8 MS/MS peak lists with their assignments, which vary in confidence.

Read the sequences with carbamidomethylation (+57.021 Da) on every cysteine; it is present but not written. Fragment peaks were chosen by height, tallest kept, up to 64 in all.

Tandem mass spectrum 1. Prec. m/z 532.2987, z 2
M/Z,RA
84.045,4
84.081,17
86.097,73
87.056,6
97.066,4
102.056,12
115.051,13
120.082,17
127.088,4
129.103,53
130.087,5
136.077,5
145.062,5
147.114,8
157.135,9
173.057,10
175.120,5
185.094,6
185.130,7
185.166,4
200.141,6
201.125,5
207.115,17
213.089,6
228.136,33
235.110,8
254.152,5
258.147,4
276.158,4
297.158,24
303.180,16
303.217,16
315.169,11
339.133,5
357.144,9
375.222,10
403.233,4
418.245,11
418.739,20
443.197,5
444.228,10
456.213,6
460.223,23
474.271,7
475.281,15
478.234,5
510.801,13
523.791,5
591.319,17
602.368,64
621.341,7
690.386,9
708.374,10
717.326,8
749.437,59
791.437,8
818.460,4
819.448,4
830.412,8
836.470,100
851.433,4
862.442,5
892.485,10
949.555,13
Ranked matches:
1. (ac)-ALSFAIDRK isolated at M+1 [high]
Calculated monoisotopic mass: 1061.5869 Da; Bonds covered: 7 of 8
Labelled peaks: y1 +K 147.114, y2 +R 303.217, y3 +D 418.245, y5 +AI 602.368, y6 +F 749.437, y6 2+ 375.222, y7 +S 836.470, y7 2+ 418.739, y8 +L 949.555, y8 2+ 475.281, y1-H2O 129.103, y1-NH3 130.087, y7-H2O 818.460, y7-NH3 819.448, int. AI-CO 157.135, int. AI 185.130, int. LS 201.125, int. SF-CO 207.115, int. SF 235.110, imm K-NH3 84.081, imm L/I 86.097, imm F 120.082

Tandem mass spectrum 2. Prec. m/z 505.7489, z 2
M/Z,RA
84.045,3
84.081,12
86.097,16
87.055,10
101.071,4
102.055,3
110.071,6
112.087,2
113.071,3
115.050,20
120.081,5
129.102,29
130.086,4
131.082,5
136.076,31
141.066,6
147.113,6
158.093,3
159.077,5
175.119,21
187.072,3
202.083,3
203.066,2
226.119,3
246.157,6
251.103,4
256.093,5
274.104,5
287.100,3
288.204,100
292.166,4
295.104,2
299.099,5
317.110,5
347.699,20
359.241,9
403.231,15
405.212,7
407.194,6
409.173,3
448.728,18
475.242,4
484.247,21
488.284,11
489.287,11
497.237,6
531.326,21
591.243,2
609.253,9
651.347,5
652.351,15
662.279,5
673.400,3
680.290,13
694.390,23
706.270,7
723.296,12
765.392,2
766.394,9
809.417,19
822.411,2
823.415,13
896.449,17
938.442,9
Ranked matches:
1. (ac)-ASDYKDIR isolated at M+1 [high]
Calculated monoisotopic mass: 1008.4876 Da; Bonds covered: 7 of 7
Labelled peaks: y1 +R 175.119, y2 +I 288.204, y3 +D 403.231, y4 +K 531.326, y5 +Y 694.390, y5 2+ 347.699, y6 +D 809.417, y6 2+ 405.212, y7 +S 896.449, y7 2+ 448.728, y1-NH3 158.093, int. SD 203.066, int. YK 292.166, int. DYK 407.194, imm K-NH3 84.081, imm L/I 86.097, imm R-NH3 112.087, imm Y 136.076

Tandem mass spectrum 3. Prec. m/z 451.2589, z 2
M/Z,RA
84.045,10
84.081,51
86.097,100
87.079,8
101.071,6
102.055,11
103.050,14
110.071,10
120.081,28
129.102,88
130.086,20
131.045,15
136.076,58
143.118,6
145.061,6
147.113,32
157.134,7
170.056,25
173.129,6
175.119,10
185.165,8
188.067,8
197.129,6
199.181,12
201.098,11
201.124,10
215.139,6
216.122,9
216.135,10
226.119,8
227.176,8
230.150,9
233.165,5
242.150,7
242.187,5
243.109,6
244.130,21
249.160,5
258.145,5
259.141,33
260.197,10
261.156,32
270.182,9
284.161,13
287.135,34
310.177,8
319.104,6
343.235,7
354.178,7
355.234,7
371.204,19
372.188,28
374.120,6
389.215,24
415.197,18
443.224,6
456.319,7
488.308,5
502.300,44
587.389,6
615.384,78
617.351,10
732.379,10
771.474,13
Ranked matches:
1. (ac)-SGVLIQNK isolated at M+1 [high]
Calculated monoisotopic mass: 899.5076 Da; Bonds covered: 6 of 7
Labelled peaks: y1 +K 147.113, y2 +N 261.156, y3 +Q 389.215, y4 +I 502.300, y5 +L 615.384, y7 +GV 771.474, y1-H2O 129.102, y1-NH3 130.086, y2-NH3 244.130, y3-H2O 371.204, y3-NH3 372.188, a1 102.055, a3 258.145, int. GVL 270.182, int. LIQ 355.234, imm Q-NH3 84.045, imm K-NH3 84.081, imm L/I 86.097, imm Q 101.071

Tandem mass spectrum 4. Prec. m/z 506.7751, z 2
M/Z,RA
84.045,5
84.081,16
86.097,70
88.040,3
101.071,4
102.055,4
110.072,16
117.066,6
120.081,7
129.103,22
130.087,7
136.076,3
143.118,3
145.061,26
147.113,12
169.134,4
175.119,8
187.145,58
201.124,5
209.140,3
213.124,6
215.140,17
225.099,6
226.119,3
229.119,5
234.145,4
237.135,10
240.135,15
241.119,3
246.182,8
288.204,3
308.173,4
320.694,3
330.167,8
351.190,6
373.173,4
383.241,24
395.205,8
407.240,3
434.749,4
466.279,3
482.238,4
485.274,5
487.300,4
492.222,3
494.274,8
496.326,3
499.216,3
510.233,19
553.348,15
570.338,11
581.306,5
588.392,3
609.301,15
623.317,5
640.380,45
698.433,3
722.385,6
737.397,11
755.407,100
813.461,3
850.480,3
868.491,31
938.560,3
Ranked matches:
1. (ac)-TLDSGIHVK isolated at M+1 [high]
Calculated monoisotopic mass: 1010.5397 Da; Bonds covered: 8 of 8
Labelled peaks: y1 +K 147.113, y2 +V 246.182, y3 +H 383.241, y4 +I 496.326, y5 +G 553.348, y6 +S 640.380, y6 2+ 320.694, y7 +D 755.407, y8 +L 868.491, y8 2+ 434.749, y1-H2O 129.103, y1-NH3 130.087, y7-H2O 737.397, y8-H2O 850.480, int. SG-CO 117.066, int. SG 145.061, int. LD-CO 201.124, int. HV-CO 209.140, int. LD 229.119, int. HV 237.135, int. GIH 308.173, int. LDSG 373.173, int. SGIH 395.205, int. GIHV 407.240, imm K-NH3 84.081, imm L/I 86.097, imm D 88.040, imm H 110.072

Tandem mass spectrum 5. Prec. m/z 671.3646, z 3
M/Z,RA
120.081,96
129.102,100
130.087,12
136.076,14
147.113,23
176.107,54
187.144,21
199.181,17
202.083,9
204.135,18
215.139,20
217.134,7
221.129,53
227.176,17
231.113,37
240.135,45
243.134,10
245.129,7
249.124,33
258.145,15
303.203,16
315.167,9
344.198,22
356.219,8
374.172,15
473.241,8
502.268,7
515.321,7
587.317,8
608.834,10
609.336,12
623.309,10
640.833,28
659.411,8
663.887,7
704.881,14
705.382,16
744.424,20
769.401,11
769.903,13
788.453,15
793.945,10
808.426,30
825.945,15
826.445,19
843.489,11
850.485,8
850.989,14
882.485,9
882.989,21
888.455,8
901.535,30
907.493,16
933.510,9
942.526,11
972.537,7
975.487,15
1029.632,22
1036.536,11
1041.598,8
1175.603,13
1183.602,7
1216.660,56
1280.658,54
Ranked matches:
1. FTLLEKPFEVGKEM(ox)SIK [very high]
Calculated monoisotopic mass: 2011.0700 Da; Bonds covered: 11 of 16
Labelled peaks: y1 +K 147.113, y5 623.309, y7 +GK 808.426, y8 +V 907.493, y9 +E 1036.536, y10 +F 1183.602, y11 +P 1280.658, y11 2+ 640.833, y12 2+ +K 704.881, y13 2+ +E 769.401, y14 2+ +L 825.945, y15 2+ +L 882.485, b2 +FT 249.124, y1-H2O 129.102, y1-NH3 130.087, y7-CH4SO 744.424, y8-CH4SO 843.489, y9-CH4SO 972.537, y11-CH4SO 1216.660, y11-CH4SO 2+ 608.834, y14-CH4SO 2+ 793.945, y15-CH4SO 2+ 850.485, b2-H2O 231.113, b3-H2O 344.198, a2 221.129, int. GKE 315.167, int. LLE 356.219, int. PFE 374.172, int. PFEV 473.241, int. EKPF 502.268, imm F 120.081, y11-CH4SO 2+ M+1 609.336, y12 2+ M+1 705.382, y13 2+ M+1 769.903, y14 2+ M+1 826.445, y15-CH4SO 2+ M+1 850.989

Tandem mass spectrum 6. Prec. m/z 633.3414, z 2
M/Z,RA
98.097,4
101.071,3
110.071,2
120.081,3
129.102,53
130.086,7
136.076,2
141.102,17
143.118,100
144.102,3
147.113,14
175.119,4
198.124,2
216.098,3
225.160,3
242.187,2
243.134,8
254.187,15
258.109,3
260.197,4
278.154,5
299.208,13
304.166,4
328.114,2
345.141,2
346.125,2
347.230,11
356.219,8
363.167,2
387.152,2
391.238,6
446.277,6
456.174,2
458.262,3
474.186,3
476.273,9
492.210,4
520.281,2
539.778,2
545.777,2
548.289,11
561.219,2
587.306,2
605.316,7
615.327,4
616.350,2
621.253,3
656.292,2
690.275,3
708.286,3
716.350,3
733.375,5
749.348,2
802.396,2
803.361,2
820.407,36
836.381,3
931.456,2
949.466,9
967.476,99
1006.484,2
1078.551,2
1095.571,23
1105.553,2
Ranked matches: unassigned

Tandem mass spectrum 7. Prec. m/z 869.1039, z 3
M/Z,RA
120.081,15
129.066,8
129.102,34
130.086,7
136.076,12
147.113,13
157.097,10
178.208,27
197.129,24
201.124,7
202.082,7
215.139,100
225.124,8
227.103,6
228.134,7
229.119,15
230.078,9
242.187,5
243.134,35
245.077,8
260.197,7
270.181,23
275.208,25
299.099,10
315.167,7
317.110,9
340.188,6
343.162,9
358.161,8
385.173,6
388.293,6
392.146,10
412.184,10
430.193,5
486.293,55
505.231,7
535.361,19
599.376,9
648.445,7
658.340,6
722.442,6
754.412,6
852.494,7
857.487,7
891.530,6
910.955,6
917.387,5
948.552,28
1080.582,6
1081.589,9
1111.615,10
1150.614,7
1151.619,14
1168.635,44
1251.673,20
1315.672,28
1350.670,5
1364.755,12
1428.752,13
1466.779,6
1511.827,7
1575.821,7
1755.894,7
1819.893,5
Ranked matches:
1. EIIDNSIDEFIM(ox)GYGNEIFIKK isolated at M+1 [very high]
Calculated monoisotopic mass: 2603.2829 Da; Bonds covered: 14 of 21
Labelled peaks: y1 +K 147.113, y2 +K 275.208, y3 +I 388.293, y4 +F 535.361, y5 +I 648.445, y7 +NE 891.530, y8 +G 948.552, y9 +Y 1111.615, y10 +G 1168.635, y11 +M(ox) 1315.672, y11 2+ 658.340, y12 +I 1428.752, y13 +F 1575.821, y15 +DE 1819.893, b2 +EI 243.134, y1-H2O 129.102, y1-NH3 130.086, y10-NH3 1151.619, y11-CH4SO 1251.673, y12-CH4SO 1364.755, y13-CH4SO 1511.827, y15-CH4SO 1755.894, b2-H2O 225.124, a2 215.139, int. SI 201.124, int. NS 202.082, int. ID 229.119, int. DN 230.078, int. IK 242.187, int. DE 245.077, int. DNS-H2O 299.099, int. NSI 315.167, int. DNS 317.110, int. IDN 343.162, int. IDE 358.161, int. DEF 392.146, int. IDNS 430.193, int. IDEF 505.231, imm F 120.081, imm Y 136.076

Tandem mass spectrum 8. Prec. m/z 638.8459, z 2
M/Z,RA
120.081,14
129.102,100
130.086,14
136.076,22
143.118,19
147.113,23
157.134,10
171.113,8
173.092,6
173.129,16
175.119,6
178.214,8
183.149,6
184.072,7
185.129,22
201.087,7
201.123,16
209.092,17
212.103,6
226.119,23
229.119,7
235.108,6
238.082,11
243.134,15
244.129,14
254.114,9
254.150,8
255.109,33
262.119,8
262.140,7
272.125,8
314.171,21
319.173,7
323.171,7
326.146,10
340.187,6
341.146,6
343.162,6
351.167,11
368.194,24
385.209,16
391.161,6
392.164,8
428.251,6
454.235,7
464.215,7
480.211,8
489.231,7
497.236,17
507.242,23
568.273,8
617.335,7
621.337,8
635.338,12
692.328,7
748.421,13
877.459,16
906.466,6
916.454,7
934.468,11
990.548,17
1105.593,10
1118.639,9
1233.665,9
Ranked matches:
1. (ac)-DKLELKGTSDK isolated at M+1 [high]
2. (ac)-DKIELKGTSDK isolated at M+1 [very low]
Calculated monoisotopic mass: 1274.6718 Da; Bonds covered: 8 of 10; Source protein: Outer surface protein A (ospA, Q09086)
Labelled peaks for the first candidate: y1 +K 147.113, y2 +D 262.140, y5 +GTS 507.242, y6 +K 635.338, y7 +L 748.421, y8 +E 877.459, y9 +L 990.548, y10 +K 1118.639, y1-H2O 129.102, y1-NH3 130.086, y2-H2O 244.129, y5-H2O 489.231, y6-H2O 617.335, int. ELKG 428.251

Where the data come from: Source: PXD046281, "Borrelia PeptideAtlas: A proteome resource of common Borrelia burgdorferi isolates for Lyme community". Material from Borreliella burgdorferi was analysed.